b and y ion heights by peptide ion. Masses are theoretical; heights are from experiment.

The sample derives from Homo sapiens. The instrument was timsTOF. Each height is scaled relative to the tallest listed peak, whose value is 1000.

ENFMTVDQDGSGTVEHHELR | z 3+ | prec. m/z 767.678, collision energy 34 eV
[244.093,228] [b2+]
[288.203,196] [y2+]
[391.161,208] [b3+]
[417.246,136] [y3+]
[522.202,84] [b4+]
[554.305,276] [y4+]
[611.302,332] [y11++]
[623.249,236] [b5+]
[668.816,292] [y12++]
[691.363,124] [y5+]
[732.845,196] [y13++]
[790.358,896] [y14++]
[820.406,264] [y6+]
[839.893,328] [y15++]
[890.416,1000] [y16++]
[919.474,100] [y7+]
[955.937,312] [y17++]
[1020.522,80] [y8+]
[1029.471,672] [y18++]
[1077.544,208] [y9+]
[1086.492,168] [y19++]
[1164.576,264] [y10+]
[1336.624,292] [y12+]

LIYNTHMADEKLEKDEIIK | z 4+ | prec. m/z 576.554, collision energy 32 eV
[260.197,567] [y2+]
[373.281,865] [y3+]
[558.337,827] [y9++]
[605.329,231] [b5+]
[617.350,529] [y5+]
[622.858,510] [y10++]
[680.372,1000] [y11++]
[745.445,212] [y6+]
[779.882,798] [b13++]
[781.411,461] [y13++]
[849.940,885] [y14++]
[874.488,471] [y7+]
[957.485,721] [y16++]
[965.964,904] [b16++]
[987.572,433] [y8+]

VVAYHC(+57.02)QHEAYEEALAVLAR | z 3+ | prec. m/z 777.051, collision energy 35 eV
[270.181,845] [b3+]
[433.245,401] [b4+]
[458.309,549] [y4+]
[498.229,268] [b8++]
[529.346,873] [y5+]
[562.751,535] [b9++]
[598.269,958] [b10++]
[642.430,416] [y6+]
[679.801,253] [b11++]
[713.467,430] [y7+]
[730.334,70] [b6+]
[744.322,1000] [b12++]
[808.844,979] [b13++]
[842.509,726] [y8+]
[844.362,556] [b14++]
[900.904,430] [b15++]
[936.423,331] [b16++]
[948.955,416] [y16++]
[971.552,197] [y9+]
[1030.486,416] [y17++]
[1066.005,408] [y18++]
[1134.615,190] [y10+]
[1205.652,408] [y11+]

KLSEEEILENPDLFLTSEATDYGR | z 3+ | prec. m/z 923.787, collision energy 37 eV
[395.204,582] [y3+]
[510.231,188] [y4+]
[536.282,590] [b9++]
[587.304,729] [b5+]
[593.304,598] [b10++]
[611.278,418] [y5+]
[630.299,795] [y11++]
[682.315,754] [y6+]
[686.841,746] [y12++]
[699.343,705] [b12++]
[716.346,1000] [b6+]
[755.885,713] [b13++]
[792.881,426] [y14++]
[811.358,549] [y7+]
[829.420,74] [b14++]
[829.430,582] [b7+]
[849.902,541] [y15++]
[885.962,426] [b15++]
[898.390,1000] [y8+]
[936.485,647] [b16++]
[942.514,328] [b8+]
[999.438,664] [y9+]
[1071.557,394] [b9+]
[1080.041,517] [b19++]
[1112.522,606] [y10+]
[1130.565,98] [b20++]
[1156.550,451] [y20++]
[1185.600,353] [b10+]
[1188.079,803] [b21++]
[1259.590,410] [y11+]
[1372.674,697] [y12+]

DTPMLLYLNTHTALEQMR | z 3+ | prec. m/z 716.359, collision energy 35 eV
[543.772,710] [y9++]
[563.261,374] [y4+]
[657.335,869] [y11++]
[676.345,748] [y5+]
[738.867,720] [y12++]
[747.382,448] [y6+]
[795.409,869] [y13++]
[834.407,234] [b7+]
[848.429,1000] [y7+]
[851.951,682] [y14++]
[917.471,776] [y15++]
[1016.521,196] [y17++]

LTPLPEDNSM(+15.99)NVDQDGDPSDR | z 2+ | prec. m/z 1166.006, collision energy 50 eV
[312.192,400] [b3+]
[425.276,500] [b4+]
[474.231,608] [y4+]
[522.329,492] [b5+]
[646.279,654] [y6+]
[651.371,308] [b6+]
[761.306,569] [y7+]
[766.398,485] [b7+]
[880.441,169] [b8+]
[889.365,584] [y8+]
[1217.503,539] [y11+]
[1327.620,1000] [b12+]

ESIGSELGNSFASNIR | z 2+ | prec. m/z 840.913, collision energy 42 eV
[217.082,286] [b2+]
[288.203,540] [y2+]
[387.187,738] [b4+]
[402.246,865] [y3+]
[489.278,563] [y4+]
[560.315,587] [y5+]
[603.262,357] [b6+]
[707.383,1000] [y6+]
[716.346,397] [b7+]
[773.368,428] [b8+]
[794.416,254] [y7+]
[908.458,421] [y8+]
[965.480,952] [y9+]
[974.443,286] [b10+]
[1078.564,222] [y10+]
[1207.607,349] [y11+]
[1294.639,286] [y12+]
[1351.660,222] [y13+]

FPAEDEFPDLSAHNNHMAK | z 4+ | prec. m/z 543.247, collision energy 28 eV
[349.190,333] [y3+]
[426.201,401] [y7++]
[445.208,322] [b4+]
[486.249,378] [y4+]
[505.235,717] [y9++]
[560.235,650] [b5+]
[561.777,328] [y10++]
[600.292,367] [y5+]
[619.291,622] [y11++]
[667.817,757] [y12++]
[689.278,1000] [b6+]
[714.335,559] [y6+]
[836.346,260] [b7+]
[851.394,508] [y7+]
[922.431,249] [y8+]
[1009.463,514] [y9+]
[1048.426,124] [b9+]
[1122.547,237] [y10+]

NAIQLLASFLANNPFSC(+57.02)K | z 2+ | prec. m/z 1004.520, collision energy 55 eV
[299.171,1000] [b3+]
[427.230,812] [b4+]
[540.314,594] [b5+]
[638.297,385] [y5+]
[653.398,708] [b6+]
[724.435,354] [b7+]
[752.340,812] [y6+]
[866.383,698] [y7+]
[937.420,729] [y8+]
[1197.572,240] [y10+]
[1468.725,542] [y13+]

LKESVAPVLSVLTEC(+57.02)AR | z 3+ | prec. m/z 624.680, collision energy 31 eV
[375.184,698] [y6++]
[406.187,698] [y3+]
[412.747,939] [b8++]
[458.261,543] [b4+]
[469.289,845] [b9++]
[535.229,457] [y4+]
[557.329,388] [b5+]
[622.837,440] [y11++]
[628.366,724] [b6+]
[636.277,1000] [y5+]
[658.356,354] [y12++]
[725.419,698] [b7+]
[749.361,828] [y6+]
[824.488,224] [b8+]
[848.429,655] [y7+]
[935.461,569] [y8+]
[937.572,259] [b9+]
[1024.604,672] [b10+]
[1048.546,629] [y9+]
[1123.672,715] [b11+]